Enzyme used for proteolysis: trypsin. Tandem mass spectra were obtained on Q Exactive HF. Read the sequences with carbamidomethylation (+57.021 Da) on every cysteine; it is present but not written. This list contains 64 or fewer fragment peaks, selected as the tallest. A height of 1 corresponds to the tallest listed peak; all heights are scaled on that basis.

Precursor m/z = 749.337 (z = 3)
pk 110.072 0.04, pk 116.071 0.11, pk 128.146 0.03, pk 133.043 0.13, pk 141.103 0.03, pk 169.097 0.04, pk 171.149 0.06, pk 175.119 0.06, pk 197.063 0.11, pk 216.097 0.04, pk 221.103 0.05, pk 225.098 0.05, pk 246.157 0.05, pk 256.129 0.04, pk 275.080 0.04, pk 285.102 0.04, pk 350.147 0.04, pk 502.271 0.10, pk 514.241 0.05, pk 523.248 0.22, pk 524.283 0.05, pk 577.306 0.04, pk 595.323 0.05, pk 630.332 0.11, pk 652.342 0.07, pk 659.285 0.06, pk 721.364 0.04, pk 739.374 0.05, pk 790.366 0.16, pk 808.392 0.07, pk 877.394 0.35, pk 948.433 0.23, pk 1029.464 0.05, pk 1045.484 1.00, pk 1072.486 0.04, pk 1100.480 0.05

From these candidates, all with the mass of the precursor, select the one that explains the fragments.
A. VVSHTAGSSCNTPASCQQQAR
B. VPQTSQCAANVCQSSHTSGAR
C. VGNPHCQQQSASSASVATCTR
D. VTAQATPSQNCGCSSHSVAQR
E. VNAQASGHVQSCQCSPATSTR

A, that is, VVSHTAGSSCNTPASCQQQAR.

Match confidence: 99%
Matched peaks: 110.072 imm H, 133.043 imm C(cam), 141.103 internal PA-CO, 169.097 internal PA, 171.149 a2, 175.119 y1, 216.097 internal NT, 225.098 internal SH, 246.157 y2, 256.129 internal PAS, 275.080 internal CN, 502.271 y4, 514.241 y9-H2O++, 523.248 y9++, 524.283 b5, 577.306 b6-H2O, 595.323 b6, 630.332 y5, 652.342 b7, 721.364 b8-H2O, 739.374 b8, 790.366 y6, 808.392 b9-H2O, 877.394 y7, 948.433 y8, 1045.484 y9, 1072.486 a11, 1100.480 b11